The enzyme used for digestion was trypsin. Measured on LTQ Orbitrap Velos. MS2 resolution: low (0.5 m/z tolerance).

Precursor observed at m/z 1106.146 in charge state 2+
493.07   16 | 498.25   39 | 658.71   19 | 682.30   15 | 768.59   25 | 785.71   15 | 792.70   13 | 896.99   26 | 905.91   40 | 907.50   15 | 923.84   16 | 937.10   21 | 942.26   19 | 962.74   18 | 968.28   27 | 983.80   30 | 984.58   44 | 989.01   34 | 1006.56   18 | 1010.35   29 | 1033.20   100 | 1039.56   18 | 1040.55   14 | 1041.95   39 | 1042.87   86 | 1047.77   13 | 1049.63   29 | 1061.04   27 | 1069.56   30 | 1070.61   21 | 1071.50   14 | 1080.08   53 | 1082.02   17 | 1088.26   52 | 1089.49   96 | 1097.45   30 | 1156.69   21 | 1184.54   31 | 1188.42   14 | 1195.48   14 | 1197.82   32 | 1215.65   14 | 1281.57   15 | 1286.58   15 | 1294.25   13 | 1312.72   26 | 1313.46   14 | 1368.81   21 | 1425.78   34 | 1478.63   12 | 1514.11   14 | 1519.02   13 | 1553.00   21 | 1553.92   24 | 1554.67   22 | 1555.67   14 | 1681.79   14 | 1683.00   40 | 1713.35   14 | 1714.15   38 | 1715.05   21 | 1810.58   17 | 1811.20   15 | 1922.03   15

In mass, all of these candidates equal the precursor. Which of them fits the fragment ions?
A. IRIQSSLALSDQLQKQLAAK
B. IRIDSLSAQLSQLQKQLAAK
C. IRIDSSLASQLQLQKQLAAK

Answer: B, IRIDSLSAQLSQLQKQLAAK. Number of matched b and y ions: 10 for A, 15 for B and 13 for C.

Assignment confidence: very strong, 99%
Matched peaks:
m/z 1714.15: y16
m/z 1049.63: y19++ +RID
m/z 498.25: b4
m/z 984.58: b9
m/z 1184.54: b11 +LS
m/z 1312.72: b12 +Q
m/z 1425.78: b13 +L
m/z 1553.92: b14 +Q
m/z 1681.79: b15 +K
m/z 1033.20: b19++
m/z 1156.69: a11
m/z 1715.05: y16 13C